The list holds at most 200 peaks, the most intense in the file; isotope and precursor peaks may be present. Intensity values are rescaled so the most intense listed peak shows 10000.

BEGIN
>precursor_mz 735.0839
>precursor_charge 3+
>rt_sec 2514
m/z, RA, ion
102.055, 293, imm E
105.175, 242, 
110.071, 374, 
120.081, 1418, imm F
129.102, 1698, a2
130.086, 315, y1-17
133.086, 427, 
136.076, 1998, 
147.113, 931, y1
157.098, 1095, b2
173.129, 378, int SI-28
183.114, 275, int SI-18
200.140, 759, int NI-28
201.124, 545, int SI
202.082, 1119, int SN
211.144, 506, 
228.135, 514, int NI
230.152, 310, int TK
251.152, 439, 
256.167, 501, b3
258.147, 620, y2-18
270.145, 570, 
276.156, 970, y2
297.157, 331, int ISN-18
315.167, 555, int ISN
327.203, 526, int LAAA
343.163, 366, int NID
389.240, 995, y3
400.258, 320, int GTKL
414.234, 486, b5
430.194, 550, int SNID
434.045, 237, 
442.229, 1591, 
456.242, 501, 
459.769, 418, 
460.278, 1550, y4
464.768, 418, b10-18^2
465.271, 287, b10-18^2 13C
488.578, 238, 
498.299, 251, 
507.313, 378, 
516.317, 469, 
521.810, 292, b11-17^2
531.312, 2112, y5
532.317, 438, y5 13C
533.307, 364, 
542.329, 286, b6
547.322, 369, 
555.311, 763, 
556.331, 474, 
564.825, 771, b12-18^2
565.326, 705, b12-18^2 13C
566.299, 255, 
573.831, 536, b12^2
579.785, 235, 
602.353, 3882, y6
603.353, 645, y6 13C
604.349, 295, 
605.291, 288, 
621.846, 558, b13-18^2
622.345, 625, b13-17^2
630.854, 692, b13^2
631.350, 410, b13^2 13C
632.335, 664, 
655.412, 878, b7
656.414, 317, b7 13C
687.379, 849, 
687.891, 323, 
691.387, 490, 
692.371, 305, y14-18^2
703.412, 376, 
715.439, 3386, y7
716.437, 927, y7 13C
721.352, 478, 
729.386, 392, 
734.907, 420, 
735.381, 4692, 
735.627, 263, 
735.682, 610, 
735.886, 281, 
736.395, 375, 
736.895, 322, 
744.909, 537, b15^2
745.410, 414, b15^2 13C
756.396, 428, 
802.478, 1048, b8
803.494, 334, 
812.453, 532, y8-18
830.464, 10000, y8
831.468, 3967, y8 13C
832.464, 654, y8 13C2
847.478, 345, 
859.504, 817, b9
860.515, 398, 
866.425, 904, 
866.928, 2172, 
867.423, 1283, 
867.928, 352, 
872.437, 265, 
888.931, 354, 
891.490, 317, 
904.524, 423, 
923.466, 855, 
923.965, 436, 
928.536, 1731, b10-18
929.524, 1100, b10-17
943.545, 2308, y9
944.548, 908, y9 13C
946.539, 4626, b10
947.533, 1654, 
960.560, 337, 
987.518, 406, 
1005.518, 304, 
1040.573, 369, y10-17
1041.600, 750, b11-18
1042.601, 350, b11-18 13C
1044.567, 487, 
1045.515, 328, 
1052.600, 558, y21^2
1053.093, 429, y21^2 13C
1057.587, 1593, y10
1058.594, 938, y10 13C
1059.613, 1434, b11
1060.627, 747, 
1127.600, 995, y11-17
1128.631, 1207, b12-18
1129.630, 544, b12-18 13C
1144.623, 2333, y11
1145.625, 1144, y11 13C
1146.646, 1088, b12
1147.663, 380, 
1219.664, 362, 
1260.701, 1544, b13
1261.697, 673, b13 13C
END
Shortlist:
1) VGVGTKLFGSISNIDLAAAIEK, probability 99%
Modifications: none | Precursor mass error: +1.8 ppm | Cleavages seen: 20 of 21 | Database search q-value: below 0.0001 | Source protein: Large ribosomal subunit protein bL9 (rplI, F0RHN5) | Residues: 83-104 | Taxon: Cellulophaga lytica | Order not shown by the fragments: G4-T5

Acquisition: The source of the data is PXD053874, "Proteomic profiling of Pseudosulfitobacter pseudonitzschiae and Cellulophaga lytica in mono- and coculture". Organisms in this study: Cellulophaga lytica and Pseudosulfitobacter pseudonitzschiae. Protease used: trypsin. Fragmentation: HCD; instrument: Orbitrap Exploris 480.